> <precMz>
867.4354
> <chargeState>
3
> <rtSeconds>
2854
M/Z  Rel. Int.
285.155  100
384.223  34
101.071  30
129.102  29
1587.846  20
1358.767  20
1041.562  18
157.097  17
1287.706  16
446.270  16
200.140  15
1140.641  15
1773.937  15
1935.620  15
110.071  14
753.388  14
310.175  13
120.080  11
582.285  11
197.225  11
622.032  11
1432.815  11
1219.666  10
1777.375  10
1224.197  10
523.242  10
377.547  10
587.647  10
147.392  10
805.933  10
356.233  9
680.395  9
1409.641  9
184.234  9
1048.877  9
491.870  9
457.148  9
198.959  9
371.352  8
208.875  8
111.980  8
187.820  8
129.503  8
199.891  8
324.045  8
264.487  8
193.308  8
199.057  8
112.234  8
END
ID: GVQVVAC(+57.02)LSVNDAFVTGEWGRAHK
Certainty: tentative
Fragment matches:
285.155,b3
384.223,b4
101.071,Imm-Q
129.102,a2
157.097,b2
110.071,Imm-H
120.080,Imm-F

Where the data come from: The sample comes from Homo sapiens. Cleaved with trypsin. Fragmentation was done with HCD.